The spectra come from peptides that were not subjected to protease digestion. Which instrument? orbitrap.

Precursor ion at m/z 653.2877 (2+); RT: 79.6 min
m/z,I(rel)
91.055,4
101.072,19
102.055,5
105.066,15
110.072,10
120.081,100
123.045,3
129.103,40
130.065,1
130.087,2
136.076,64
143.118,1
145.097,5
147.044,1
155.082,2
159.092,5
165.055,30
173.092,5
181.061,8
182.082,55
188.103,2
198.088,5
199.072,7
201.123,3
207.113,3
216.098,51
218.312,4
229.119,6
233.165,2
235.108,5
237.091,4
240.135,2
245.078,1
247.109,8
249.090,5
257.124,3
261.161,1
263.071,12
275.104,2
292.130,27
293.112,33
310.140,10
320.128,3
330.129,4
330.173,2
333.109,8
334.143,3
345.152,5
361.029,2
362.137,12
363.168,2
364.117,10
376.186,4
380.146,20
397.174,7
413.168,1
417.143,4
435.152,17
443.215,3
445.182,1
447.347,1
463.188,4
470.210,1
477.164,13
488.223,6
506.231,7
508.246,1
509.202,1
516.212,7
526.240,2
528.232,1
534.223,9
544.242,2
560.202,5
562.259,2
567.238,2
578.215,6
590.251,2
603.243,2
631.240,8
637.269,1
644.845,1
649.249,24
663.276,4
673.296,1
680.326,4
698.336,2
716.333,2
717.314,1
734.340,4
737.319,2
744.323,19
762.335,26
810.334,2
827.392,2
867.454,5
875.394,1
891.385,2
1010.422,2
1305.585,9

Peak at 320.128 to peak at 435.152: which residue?
The spacing of 115.024 matches aspartate (D), whose residue mass is 115.027.

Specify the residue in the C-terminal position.
Tyrosine, i.e. Y.

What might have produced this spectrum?
ATM(+15.99)DVDLFSQY
Estimated confidence: 0.99

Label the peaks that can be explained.
120.081 is immonium F; 136.076 is immonium Y; 182.082 is y1; 216.098 is internal SQ; 293.112 is y2-NH3; 292.130 is a3; 762.335 is b7; 649.249 is b6; 380.146 is y3-NH3; 101.072 is immonium Q; 744.323 is b7-H2O; 435.152 is b4; 477.164 is internal M(+15.99)DVD; 362.137 is internal M(+15.99)DV; 263.071 is internal M(+15.99)D; 364.117 is internal TM(+15.99)D; 310.140 is y2; 534.223 is b5; 631.240 is b6-H2O; 516.212 is b5-H2O; 397.174 is y3; 506.231 is a5; 229.119 is internal DL; 235.108 is internal FS; 249.090 is internal TM(+15.99); 145.097 is a2; 173.092 is b2; 198.088 is internal SQ-H2O; 376.186 is internal DLF; 734.340 is a7; 463.188 is internal TM(+15.99)DV; 417.143 is b4-H2O; 330.129 is internal DVD; 201.123 is internal DL-CO; 443.215 is internal DVDL; 207.113 is internal FS-CO; 320.128 is b3; 891.385 is b8-H2O; 233.165 is internal LF-CO; 363.168 is internal FSQ; 698.336 is b7-CH4SO; 188.103 is internal SQ-CO; 544.242 is y4; 155.082 is b2-H2O; 261.161 is internal LF